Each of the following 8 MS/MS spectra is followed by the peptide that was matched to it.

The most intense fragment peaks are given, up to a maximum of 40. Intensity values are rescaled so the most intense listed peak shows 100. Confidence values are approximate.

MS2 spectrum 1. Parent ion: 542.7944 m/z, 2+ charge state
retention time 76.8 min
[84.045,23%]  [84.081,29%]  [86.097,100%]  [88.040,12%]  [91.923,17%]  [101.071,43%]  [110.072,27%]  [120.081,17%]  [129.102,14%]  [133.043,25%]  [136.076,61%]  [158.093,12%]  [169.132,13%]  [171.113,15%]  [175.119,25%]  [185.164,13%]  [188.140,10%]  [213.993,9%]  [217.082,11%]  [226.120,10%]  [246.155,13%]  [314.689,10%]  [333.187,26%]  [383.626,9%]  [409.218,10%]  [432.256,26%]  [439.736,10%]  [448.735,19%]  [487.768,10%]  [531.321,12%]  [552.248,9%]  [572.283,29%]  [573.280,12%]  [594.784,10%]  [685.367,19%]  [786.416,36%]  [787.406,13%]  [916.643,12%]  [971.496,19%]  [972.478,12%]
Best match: LGQTIYYAR - almost certain
Intensity explained: 53%
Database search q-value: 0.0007
Marked peaks:
[84.045,23%](immonium Q-NH3)  [84.081,29%](unknown)  [86.097,100%](immonium L/I)  [88.040,12%](unknown)  [91.923,17%](unknown)  [101.071,43%](immonium Q)  [110.072,27%](unknown)  [120.081,17%](unknown)  [129.102,14%](unknown)  [133.043,25%](unknown)  [136.076,61%](immonium Y)  [158.093,12%](y1-NH3)  [169.132,13%](unknown)  [171.113,15%](b2)  [175.119,25%](y1)  [185.164,13%](unknown)  [188.140,10%](unknown)  [213.993,9%](unknown)  [217.082,11%](unknown)  [226.120,10%](unknown)  [246.155,13%](y2)  [314.689,10%](unknown)  [333.187,26%](unknown)  [383.626,9%](unknown)  [409.218,10%](y3)  [432.256,26%](unknown)  [439.736,10%](unknown)  [448.735,19%](y7-H2O^2)  [487.768,10%](unknown)  [531.321,12%](unknown)  [552.248,9%](unknown)  [572.283,29%](y4)  [573.280,12%](unknown)  [594.784,10%](unknown)  [685.367,19%](y5)  [786.416,36%](y6)  [787.406,13%](unknown)  [916.643,12%](unknown)  [971.496,19%](y8)  [972.478,12%](unknown)

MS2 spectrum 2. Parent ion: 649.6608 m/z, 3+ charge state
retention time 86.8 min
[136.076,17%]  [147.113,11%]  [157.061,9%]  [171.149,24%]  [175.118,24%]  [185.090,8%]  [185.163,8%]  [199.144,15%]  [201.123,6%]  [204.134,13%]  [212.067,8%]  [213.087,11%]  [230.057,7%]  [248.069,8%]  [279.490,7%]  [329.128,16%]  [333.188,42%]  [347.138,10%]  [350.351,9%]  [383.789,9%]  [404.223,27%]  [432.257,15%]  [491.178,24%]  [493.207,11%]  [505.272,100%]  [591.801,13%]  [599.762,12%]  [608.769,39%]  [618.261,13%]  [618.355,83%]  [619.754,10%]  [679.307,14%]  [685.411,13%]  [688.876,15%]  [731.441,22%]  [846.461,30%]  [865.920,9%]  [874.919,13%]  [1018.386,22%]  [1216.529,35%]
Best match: AIGEAKDEDTADILTAASR - highly likely
Intensity explained: 53%
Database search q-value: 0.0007
Marked peaks:
[136.076,17%](unknown)  [147.113,11%](unknown)  [157.061,9%](unknown)  [171.149,24%](unknown)  [175.118,24%](y1)  [185.090,8%](unknown)  [185.163,8%](unknown)  [199.144,15%](unknown)  [201.123,6%](unknown)  [204.134,13%](unknown)  [212.067,8%](unknown)  [213.087,11%](unknown)  [230.057,7%](unknown)  [248.069,8%](unknown)  [279.490,7%](unknown)  [329.128,16%](unknown)  [333.188,42%](y3)  [347.138,10%](unknown)  [350.351,9%](unknown)  [383.789,9%](unknown)  [404.223,27%](y4)  [432.257,15%](unknown)  [491.178,24%](unknown)  [493.207,11%](unknown)  [505.272,100%](y5)  [591.801,13%](unknown)  [599.762,12%](b12-H2O^2)  [608.769,39%](b12^2)  [618.261,13%](unknown)  [618.355,83%](y6)  [619.754,10%](unknown)  [679.307,14%](unknown)  [685.411,13%](unknown)  [688.876,15%](unknown)  [731.441,22%](y7)  [846.461,30%](y8)  [865.920,9%](unknown)  [874.919,13%](unknown)  [1018.386,22%](unknown)  [1216.529,35%](b12)

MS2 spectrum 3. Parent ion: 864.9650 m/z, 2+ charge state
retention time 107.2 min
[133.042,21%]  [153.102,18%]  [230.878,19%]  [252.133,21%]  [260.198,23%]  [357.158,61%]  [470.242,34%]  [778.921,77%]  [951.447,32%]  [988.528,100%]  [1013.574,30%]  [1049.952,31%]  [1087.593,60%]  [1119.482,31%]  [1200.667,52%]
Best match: ATPMQLVNGDEVLTLK - highly likely
Intensity explained: 70%
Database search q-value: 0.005
Marked peaks:
[133.042,21%](unknown)  [153.102,18%](unknown)  [230.878,19%](unknown)  [252.133,21%](b3-H2O)  [260.198,23%](y2)  [357.158,61%](int PMQ)  [470.242,34%](int PMQL)  [778.921,77%](y14^2)  [951.447,32%](unknown)  [988.528,100%](y9)  [1013.574,30%](unknown)  [1049.952,31%](unknown)  [1087.593,60%](y10)  [1119.482,31%](unknown)  [1200.667,52%](y11)

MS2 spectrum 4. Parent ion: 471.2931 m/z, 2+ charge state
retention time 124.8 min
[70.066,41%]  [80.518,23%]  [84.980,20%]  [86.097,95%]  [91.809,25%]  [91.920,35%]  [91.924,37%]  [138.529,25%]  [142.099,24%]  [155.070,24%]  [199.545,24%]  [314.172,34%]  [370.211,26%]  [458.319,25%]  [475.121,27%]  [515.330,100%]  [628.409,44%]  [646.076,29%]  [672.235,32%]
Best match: DVVIVGALR - highly likely
Intensity explained: 40%
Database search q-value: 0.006
Marked peaks:
[70.066,41%](unknown)  [80.518,23%](unknown)  [84.980,20%](unknown)  [86.097,95%](immonium L/I)  [91.809,25%](unknown)  [91.920,35%](unknown)  [91.924,37%](unknown)  [138.529,25%](unknown)  [142.099,24%](unknown)  [155.070,24%](unknown)  [199.545,24%](unknown)  [314.172,34%](b3)  [370.211,26%](unknown)  [458.319,25%](unknown)  [475.121,27%](unknown)  [515.330,100%](y5)  [628.409,44%](y6)  [646.076,29%](unknown)  [672.235,32%](unknown)

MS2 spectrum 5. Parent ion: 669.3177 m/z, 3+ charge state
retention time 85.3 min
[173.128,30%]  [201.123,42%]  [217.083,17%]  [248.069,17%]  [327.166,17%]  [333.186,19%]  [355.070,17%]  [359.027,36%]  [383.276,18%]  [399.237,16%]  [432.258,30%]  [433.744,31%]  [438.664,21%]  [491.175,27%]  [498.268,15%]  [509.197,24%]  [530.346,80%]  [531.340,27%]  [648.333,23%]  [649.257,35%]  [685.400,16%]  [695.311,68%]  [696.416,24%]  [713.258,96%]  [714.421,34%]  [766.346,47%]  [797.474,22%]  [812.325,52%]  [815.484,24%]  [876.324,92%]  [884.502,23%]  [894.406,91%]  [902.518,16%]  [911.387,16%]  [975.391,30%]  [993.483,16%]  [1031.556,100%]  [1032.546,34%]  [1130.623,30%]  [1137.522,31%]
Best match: RIIFPSTSEVYGM(+15.99)C(+57.02)SDK - almost certain
Intensity explained: 56%
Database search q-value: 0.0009
Marked peaks:
[173.128,30%](unknown)  [201.123,42%](unknown)  [217.083,17%](int SE)  [248.069,17%](int C(+57.02)S)  [327.166,17%](unknown)  [333.186,19%](unknown)  [355.070,17%](unknown)  [359.027,36%](unknown)  [383.276,18%](b3)  [399.237,16%](b7-H2O^2)  [432.258,30%](unknown)  [433.744,31%](unknown)  [438.664,21%](y7^2)  [491.175,27%](unknown)  [498.268,15%](unknown)  [509.197,24%](y4)  [530.346,80%](b4)  [531.340,27%](unknown)  [648.333,23%](unknown)  [649.257,35%](y6-CH4SO)  [685.400,16%](unknown)  [695.311,68%](unknown)  [696.416,24%](b6-H2O)  [713.258,96%](y6)  [714.421,34%](b6)  [766.346,47%](unknown)  [797.474,22%](b7-H2O)  [812.325,52%](y14^2)  [815.484,24%](b7)  [876.324,92%](y7)  [884.502,23%](b8-H2O)  [894.406,91%](unknown)  [902.518,16%](b8)  [911.387,16%](y8-CH4SO)  [975.391,30%](y8)  [993.483,16%](unknown)  [1031.556,100%](b9)  [1032.546,34%](unknown)  [1130.623,30%](b10)  [1137.522,31%](unknown)

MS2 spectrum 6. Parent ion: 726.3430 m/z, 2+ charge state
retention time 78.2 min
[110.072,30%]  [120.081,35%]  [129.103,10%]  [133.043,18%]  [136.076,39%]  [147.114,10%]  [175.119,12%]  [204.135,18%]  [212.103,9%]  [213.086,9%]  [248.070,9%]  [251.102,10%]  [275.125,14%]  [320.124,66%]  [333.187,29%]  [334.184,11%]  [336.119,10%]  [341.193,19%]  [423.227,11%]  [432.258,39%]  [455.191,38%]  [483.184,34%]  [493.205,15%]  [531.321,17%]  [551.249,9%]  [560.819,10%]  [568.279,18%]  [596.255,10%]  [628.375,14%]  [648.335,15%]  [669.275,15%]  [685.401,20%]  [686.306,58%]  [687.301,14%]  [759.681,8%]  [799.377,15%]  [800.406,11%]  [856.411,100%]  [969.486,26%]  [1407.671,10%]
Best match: FGDYLGIGC(+57.02)GAHGK - almost certain
Intensity explained: 63%
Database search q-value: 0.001
Marked peaks:
[110.072,30%](immonium H)  [120.081,35%](immonium F)  [129.103,10%](y1-H2O)  [133.043,18%](immonium C(cam))  [136.076,39%](immonium Y)  [147.114,10%](y1)  [175.119,12%](unknown)  [204.135,18%](y2)  [212.103,9%](unknown)  [213.086,9%](unknown)  [248.070,9%](unknown)  [251.102,10%](unknown)  [275.125,14%](unknown)  [320.124,66%](b3)  [333.187,29%](unknown)  [334.184,11%](unknown)  [336.119,10%](int GDY)  [341.193,19%](y3)  [423.227,11%](unknown)  [432.258,39%](unknown)  [455.191,38%](a4)  [483.184,34%](b4)  [493.205,15%](unknown)  [531.321,17%](unknown)  [551.249,9%](unknown)  [560.819,10%](unknown)  [568.279,18%](unknown)  [596.255,10%](unknown)  [628.375,14%](unknown)  [648.335,15%](unknown)  [669.275,15%](y7-NH3)  [685.401,20%](unknown)  [686.306,58%](y7)  [687.301,14%](unknown)  [759.681,8%](unknown)  [799.377,15%](y8)  [800.406,11%](unknown)  [856.411,100%](y9)  [969.486,26%](y10)  [1407.671,10%](unknown)

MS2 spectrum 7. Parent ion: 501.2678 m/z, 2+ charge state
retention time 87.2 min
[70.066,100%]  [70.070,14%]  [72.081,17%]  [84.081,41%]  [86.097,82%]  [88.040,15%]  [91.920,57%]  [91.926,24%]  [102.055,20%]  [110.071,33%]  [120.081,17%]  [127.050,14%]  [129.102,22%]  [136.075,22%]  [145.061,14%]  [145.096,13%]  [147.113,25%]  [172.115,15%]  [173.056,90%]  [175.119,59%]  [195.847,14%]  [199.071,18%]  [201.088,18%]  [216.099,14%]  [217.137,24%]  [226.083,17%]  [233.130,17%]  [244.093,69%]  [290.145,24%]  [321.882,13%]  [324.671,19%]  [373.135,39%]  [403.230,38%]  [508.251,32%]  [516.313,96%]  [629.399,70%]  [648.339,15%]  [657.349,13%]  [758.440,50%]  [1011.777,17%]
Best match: DGAEILIDR - almost certain
Intensity explained: 54%
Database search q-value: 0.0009
Marked peaks:
[70.066,100%](unknown)  [70.070,14%](unknown)  [72.081,17%](unknown)  [84.081,41%](unknown)  [86.097,82%](immonium L/I)  [88.040,15%](a1)  [91.920,57%](unknown)  [91.926,24%](unknown)  [102.055,20%](immonium E)  [110.071,33%](unknown)  [120.081,17%](unknown)  [127.050,14%](unknown)  [129.102,22%](unknown)  [136.075,22%](unknown)  [145.061,14%](a2)  [145.096,13%](unknown)  [147.113,25%](unknown)  [172.115,15%](unknown)  [173.056,90%](b2)  [175.119,59%](y1)  [195.847,14%](unknown)  [199.071,18%](unknown)  [201.088,18%](int AE)  [216.099,14%](a3)  [217.137,24%](unknown)  [226.083,17%](b3-H2O)  [233.130,17%](unknown)  [244.093,69%](b3)  [290.145,24%](y2)  [321.882,13%](unknown)  [324.671,19%](unknown)  [373.135,39%](b4)  [403.230,38%](y3)  [508.251,32%](unknown)  [516.313,96%](y4)  [629.399,70%](y5)  [648.339,15%](unknown)  [657.349,13%](unknown)  [758.440,50%](y6)  [1011.777,17%](unknown)

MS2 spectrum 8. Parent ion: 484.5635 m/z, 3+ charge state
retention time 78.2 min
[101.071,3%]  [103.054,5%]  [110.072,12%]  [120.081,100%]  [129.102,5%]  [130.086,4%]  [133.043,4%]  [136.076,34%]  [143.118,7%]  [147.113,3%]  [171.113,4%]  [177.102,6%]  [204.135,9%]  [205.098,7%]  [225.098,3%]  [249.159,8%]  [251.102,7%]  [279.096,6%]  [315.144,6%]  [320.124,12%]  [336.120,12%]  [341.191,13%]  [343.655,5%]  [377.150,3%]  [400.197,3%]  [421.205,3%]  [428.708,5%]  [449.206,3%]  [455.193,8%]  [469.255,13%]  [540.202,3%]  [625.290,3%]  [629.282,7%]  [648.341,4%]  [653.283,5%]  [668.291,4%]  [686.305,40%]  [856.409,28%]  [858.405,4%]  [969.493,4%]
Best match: FGDYLGIGC(+57.02)GAHGK - almost certain
Intensity explained: 86%
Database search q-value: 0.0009
Marked peaks:
[101.071,3%](unknown)  [103.054,5%](unknown)  [110.072,12%](immonium H)  [120.081,100%](immonium F)  [129.102,5%](y1-H2O)  [130.086,4%](y1-NH3)  [133.043,4%](immonium C(cam))  [136.076,34%](immonium Y)  [143.118,7%](int LG-CO)  [147.113,3%](y1)  [171.113,4%](int LG)  [177.102,6%](a2)  [204.135,9%](y2)  [205.098,7%](b2)  [225.098,3%](unknown)  [249.159,8%](unknown)  [251.102,7%](int DY-CO)  [279.096,6%](int DY)  [315.144,6%](y6^2)  [320.124,12%](b3)  [336.120,12%](int GDY)  [341.191,13%](y3)  [343.655,5%](y7^2)  [377.150,3%](unknown)  [400.197,3%](y8^2)  [421.205,3%](unknown)  [428.708,5%](y9^2)  [449.206,3%](int GDYL)  [455.193,8%](unknown)  [469.255,13%](y5)  [540.202,3%](unknown)  [625.290,3%](unknown)  [629.282,7%](y6)  [648.341,4%](unknown)  [653.283,5%](unknown)  [668.291,4%](unknown)  [686.305,40%](y7)  [856.409,28%](y9)  [858.405,4%](unknown)  [969.493,4%](y10)

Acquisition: enzyme=trypsin. The instrument was Q Exactive, and the fragmentation method was HCD.